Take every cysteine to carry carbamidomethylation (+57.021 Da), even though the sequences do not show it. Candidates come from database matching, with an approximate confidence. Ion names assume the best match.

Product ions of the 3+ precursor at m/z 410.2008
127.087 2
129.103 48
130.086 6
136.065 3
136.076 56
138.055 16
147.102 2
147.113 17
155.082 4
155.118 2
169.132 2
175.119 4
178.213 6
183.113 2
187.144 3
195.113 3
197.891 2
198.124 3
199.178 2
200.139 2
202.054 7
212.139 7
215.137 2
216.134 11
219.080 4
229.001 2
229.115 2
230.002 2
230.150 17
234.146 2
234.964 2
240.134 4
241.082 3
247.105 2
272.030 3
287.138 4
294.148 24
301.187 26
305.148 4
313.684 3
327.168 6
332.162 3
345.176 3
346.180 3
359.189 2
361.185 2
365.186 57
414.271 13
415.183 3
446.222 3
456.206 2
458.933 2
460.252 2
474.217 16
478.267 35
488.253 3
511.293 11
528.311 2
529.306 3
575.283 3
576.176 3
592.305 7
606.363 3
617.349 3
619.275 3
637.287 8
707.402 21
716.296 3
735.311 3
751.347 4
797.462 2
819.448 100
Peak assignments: 129.103 [y1-H2O]; 130.086 [y1-NH3]; 136.076 [imm(Y)]; 147.113 [y1]; 198.124 [b2-H2O]; 216.134 [b2]; 230.150 [y2-CH4SO]; 294.148 [y2]; 301.187 [y3-CH4SO]; 327.168 [b3-H2O]; 332.162 [internal IAM(+15.99)]; 345.176 [b3]; 365.186 [y3]; 414.271 [y4-CH4SO]; 446.222 [a4]; 456.206 [b4-H2O]; 474.217 [b4]; 478.267 [y4]; 528.311 [y5-CH4SO]; 575.283 [y5-NH3]; 592.305 [y5]; 619.275 [b5-H2O]; 637.287 [b5]
Potential peptides:
1. SKEEYNIAM(+15.99)K (prob. 99%)
PTMs: oxidation on M9
Intensity explained: 57%
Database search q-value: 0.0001

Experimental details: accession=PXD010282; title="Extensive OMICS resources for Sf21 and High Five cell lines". Species in the dataset: Spodoptera frugiperda and Trichoplusia ni. The sample: strain: High Five; material: cells; extract: tryptic peptides, high pH reversed-phase prefractionated; method: MaxQuant Andromeda peak list, HCD FTMS. Enzyme: trypsin. Processing: isotope clusters collapsed and converted to charge 1; other peaks left as measured.